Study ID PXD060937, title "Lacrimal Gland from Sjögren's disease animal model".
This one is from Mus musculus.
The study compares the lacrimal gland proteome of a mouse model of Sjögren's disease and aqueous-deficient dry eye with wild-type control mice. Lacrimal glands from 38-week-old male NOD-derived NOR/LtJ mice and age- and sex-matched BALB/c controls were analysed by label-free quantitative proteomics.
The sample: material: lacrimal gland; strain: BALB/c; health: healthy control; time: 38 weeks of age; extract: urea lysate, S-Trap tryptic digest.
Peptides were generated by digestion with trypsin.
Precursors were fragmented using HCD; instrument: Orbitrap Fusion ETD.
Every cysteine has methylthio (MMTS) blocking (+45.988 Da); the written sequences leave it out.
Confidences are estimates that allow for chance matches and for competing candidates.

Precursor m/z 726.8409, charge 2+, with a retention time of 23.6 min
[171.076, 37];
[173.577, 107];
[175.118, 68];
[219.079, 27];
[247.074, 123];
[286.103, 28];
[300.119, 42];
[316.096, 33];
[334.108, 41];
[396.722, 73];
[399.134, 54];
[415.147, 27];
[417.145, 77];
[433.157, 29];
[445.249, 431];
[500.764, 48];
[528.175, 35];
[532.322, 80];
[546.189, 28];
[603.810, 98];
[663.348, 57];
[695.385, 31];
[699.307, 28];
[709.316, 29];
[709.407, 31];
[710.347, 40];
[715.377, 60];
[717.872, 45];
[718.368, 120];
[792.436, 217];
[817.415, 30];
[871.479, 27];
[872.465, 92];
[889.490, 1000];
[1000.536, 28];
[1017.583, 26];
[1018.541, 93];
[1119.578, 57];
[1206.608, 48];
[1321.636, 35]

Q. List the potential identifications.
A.
1. DMVERLKQECR | 0.99

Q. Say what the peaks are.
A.
y1+: 175.118
a2+: 219.079
b2+: 247.074
b8++: 500.764
y9++: 603.810
y5+: 709.316
b7+: 872.465
b8+: 1000.536
y9+: 1206.608

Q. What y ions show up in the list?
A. y1, y5 and y9.